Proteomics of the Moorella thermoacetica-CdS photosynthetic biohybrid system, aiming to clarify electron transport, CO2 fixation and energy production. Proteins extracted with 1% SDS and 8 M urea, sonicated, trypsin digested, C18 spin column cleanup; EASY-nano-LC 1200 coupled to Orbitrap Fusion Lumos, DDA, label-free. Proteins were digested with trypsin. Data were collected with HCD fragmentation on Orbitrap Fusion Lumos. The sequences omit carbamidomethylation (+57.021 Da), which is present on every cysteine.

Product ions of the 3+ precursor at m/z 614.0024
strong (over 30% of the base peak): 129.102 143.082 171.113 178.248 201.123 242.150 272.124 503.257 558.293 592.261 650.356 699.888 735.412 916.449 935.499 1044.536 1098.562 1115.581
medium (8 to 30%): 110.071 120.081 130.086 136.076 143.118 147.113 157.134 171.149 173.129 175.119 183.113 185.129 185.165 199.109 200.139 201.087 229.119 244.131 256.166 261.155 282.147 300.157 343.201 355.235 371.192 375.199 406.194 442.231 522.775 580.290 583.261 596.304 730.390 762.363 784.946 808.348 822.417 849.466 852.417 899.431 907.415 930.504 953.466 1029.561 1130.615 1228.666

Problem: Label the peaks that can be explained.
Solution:
mz,ion
129.102,y(1)-H2O
130.086,y(1)-NH3
143.082,b(2)
143.118,int. VA-CO
147.113,y(1)
157.134,int. AL-CO
171.113,int. VA
185.129,int. AL
200.139,int. AK
201.087,int. AE
201.123,int. EV-CO
229.119,int. EV
242.150,int. AVA
244.131,a(3)
256.166,int. ALA
261.155,y(2)
272.124,b(3)
282.147,int. AEV-H2O
300.157,int. AEV
355.235,int. AVAL
371.192,b(4)
375.199,y(3)
442.231,b(5)
503.257,y(5)
522.775,y(10)(2+)
558.293,y(11)(2+)
650.356,y(13)(2+)
699.888,y(14)(2+)
730.390,y(7)
735.412,y(15)(2+)
784.946,y(16)(2+)
849.466,y(17)(2+)
899.431,y(9)-NH3
916.449,y(9)
1044.536,y(10)
1098.562,y(11)-NH3
1115.581,y(11)
1228.666,y(12)

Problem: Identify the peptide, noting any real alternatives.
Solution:
1) AAEVAVALAKGENIGANNK [99%]

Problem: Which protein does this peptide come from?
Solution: D-xylose-binding periplasmic protein (Moth_2022, Q2RGX1), residues 297 to 315.

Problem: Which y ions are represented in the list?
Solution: y1, y2, y3, y5, y7, y9, y10, y11, y12, y13, y14, y15, y16 and y17.

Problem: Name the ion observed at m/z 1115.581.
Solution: Ion: y(11). m/z: 1115.581. Corresponds to the last 11 residues (AKGENIGANNK), charge 1+.

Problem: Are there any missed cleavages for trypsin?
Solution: After K10; 1 in total.